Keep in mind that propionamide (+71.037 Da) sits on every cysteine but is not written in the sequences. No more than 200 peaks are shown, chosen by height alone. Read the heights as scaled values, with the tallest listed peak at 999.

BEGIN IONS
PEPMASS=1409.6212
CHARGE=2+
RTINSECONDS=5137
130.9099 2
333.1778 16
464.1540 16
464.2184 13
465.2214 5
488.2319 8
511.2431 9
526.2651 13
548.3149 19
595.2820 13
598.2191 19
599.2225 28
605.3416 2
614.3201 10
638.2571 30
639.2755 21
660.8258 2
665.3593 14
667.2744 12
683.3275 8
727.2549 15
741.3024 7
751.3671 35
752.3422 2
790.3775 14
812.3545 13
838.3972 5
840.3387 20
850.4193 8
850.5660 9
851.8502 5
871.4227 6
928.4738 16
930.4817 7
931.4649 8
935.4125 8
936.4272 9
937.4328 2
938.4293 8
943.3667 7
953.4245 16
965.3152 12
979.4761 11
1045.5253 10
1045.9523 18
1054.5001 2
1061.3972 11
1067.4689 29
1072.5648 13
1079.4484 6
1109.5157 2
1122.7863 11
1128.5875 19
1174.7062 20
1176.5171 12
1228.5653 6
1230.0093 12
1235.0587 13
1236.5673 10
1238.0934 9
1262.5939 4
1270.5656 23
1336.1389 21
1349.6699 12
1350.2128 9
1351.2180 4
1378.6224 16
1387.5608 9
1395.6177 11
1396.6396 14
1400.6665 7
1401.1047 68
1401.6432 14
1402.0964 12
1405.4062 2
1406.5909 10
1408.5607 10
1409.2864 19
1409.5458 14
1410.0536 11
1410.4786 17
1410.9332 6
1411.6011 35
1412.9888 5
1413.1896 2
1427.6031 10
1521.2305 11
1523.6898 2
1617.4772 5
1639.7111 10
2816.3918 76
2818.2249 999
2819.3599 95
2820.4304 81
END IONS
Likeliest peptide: YDATM(+15.99)IEINPMVEDSDGAVLCMDAK
Probability correct: 90%
Elemental formula: C117H188N28O44S4
Theoretical neutral mass: 2817.2217 Da
Precursor mass error: +2.2 ppm
Explained intensity: 56%
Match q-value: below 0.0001
From protein: Succinate--CoA ligase [ADP-forming] subunit beta, mitochondrial (SUCLA2, Q9P2R7)
Location: 250-274
Organism: Homo sapiens
Neutral mass: 2817.228 Da
Residues the ladder does not order: Y1-D2, T4-M5, I6-E7, P10-E13, D14-A18, V19-L20, D23-K25
Peak annotations:
y3 333.18
y4 464.22
y4 iso1 465.22
b5 598.22
y5 638.26
y12-H2O++ 639.28
b7 840.34
y7 850.42
b8-H2O 935.41
b8 953.42
y19-NH3++ 1045.95
b9 1067.47
y22++ 1235.06
y23++ 1270.57
prec-NH3++ 1401.10
y13-H2O 1406.59
b13 1523.69
prec 2818.22

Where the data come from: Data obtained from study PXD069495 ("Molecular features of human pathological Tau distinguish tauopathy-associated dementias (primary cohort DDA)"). The sample under study is from Homo sapiens. The digesting enzyme was trypsin. MS instrument: timsTOF Pro.